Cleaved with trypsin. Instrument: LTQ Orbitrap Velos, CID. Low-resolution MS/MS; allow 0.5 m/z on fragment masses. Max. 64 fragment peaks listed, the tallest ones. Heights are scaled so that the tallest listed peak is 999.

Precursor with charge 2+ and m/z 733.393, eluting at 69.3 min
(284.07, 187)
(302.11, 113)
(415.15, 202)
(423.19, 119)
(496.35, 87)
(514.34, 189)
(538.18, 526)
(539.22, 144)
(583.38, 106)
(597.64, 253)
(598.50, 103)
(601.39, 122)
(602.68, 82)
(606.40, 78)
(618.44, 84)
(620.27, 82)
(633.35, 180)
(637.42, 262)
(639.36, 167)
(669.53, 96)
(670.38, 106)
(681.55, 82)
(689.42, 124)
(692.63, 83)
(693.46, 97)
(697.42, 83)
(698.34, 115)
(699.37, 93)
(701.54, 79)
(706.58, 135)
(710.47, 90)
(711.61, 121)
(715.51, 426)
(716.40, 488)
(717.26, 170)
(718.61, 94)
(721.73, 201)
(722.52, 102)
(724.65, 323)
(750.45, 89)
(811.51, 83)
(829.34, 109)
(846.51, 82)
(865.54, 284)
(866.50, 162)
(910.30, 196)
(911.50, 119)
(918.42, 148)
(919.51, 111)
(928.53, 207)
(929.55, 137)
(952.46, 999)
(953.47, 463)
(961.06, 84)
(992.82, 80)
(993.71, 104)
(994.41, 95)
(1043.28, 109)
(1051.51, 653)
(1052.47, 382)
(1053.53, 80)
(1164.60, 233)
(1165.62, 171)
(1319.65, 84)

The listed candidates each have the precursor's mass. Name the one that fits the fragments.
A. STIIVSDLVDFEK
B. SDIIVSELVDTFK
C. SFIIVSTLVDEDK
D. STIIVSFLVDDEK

Choice A (STIIVSDLVDFEK). How many b and y ions does each candidate match? 19 for A, 3 for B, 4 for C and 13 for D.

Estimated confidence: high
Explained peaks: y3 = 423.19 | y4 = 538.18 | y5 = 637.42 | y6 = 750.45 | y7 = 865.54 | y8 = 952.46 | y9 = 1051.51 | y10 = 1164.60 | y11²⁺ = 639.36 | b3 = 302.11 | b4 = 415.15 | b5 = 514.34 | b6 = 601.39 | b7 = 716.40 | b8 = 829.34 | b9 = 928.53 | b12 = 1319.65 | y5-NH3 = 620.27 | b3-H2O = 284.07 | b5-H2O = 496.35 | b6-H2O = 583.38 | b7-H2O = 698.34 | b8-H2O = 811.51 | p-H2O²⁺ = 724.65 | y4 M+1 = 539.22 | b7 M+1 = 717.26 | y7 M+1 = 866.50 | b9 M+1 = 929.55 | y8 M+1 = 953.47 | y9 M+1 = 1052.47 | y10 M+1 = 1165.62